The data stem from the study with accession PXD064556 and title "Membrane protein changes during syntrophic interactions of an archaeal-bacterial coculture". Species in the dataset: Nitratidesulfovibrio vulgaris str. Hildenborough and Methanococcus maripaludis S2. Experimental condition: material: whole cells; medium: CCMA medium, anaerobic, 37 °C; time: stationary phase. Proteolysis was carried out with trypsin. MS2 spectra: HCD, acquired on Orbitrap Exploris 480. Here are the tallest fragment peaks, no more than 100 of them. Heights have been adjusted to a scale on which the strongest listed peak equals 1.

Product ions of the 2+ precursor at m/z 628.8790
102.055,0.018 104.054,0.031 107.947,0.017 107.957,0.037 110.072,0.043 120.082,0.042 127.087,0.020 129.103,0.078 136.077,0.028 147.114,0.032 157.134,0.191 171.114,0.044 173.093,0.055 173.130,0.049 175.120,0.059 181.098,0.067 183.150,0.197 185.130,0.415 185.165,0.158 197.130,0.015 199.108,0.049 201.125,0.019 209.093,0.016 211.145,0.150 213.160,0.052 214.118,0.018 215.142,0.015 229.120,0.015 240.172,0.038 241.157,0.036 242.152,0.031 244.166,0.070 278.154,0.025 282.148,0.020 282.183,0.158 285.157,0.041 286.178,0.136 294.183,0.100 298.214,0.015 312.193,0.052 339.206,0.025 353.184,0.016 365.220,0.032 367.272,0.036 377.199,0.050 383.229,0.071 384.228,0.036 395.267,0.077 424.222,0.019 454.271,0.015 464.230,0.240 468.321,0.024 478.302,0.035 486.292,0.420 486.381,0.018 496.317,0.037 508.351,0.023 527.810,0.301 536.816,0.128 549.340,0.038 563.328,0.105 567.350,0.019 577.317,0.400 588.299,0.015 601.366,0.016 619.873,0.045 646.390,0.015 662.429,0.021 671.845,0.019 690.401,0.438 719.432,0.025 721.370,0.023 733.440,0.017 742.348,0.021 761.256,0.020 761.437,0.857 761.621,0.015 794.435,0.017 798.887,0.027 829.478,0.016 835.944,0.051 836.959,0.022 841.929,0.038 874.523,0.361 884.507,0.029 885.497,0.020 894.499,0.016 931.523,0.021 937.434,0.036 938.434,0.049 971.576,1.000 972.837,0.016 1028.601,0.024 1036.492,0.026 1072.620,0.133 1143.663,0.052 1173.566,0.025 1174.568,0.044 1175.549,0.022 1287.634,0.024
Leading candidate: LATPLAILSAMR
P(correct): 99%
Alternative assignments: n/a
Modifications: none
Calculated monoisotopic mass: 1255.7322 Da
Precursor error: +8.9 ppm
Explained intensity: 79%
Bonds covered: 10 of 11
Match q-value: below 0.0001
Order not fixed by the main ion series: A10-M11
Interpreted peaks:
m/z 971.576: y9
m/z 761.437: y7
m/z 690.401: y6
m/z 486.292: y9²⁺
m/z 185.130: b2
m/z 577.317: y5
m/z 874.523: y8
m/z 527.810: y10-H2O²⁺
m/z 464.230: y4
m/z 183.150: internal-PL-CO
m/z 157.134: a2
m/z 282.183: internal-PLA
m/z 211.145: internal-PL
m/z 286.178: b3
m/z 1072.620: y10
m/z 536.816: y10²⁺
m/z 563.328: y11-H2O²⁺
m/z 294.183: internal-TPL-H2O
m/z 395.267: internal-PLAI
m/z 383.229: b4
m/z 181.098: internal-TP-H2O
m/z 175.120: y1
m/z 173.093: internal-AT
m/z 1143.663: y11
m/z 312.193: internal-TPL
m/z 377.199: y3
m/z 199.108: internal-TP
m/z 173.130: internal-LS-CO
m/z 619.873: prec-H2O²⁺
m/z 171.114: internal-TP-CO
m/z 549.340: b6-H2O
m/z 496.317: b5
m/z 478.302: b5-H2O
m/z 365.220: b4-H2O
m/z 104.054: immonium M
m/z 468.321: a5
m/z 508.351: internal-PLAIL
m/z 662.429: b7-H2O
m/z 201.125: internal-LS
m/z 567.350: b6
m/z 298.214: internal-LAI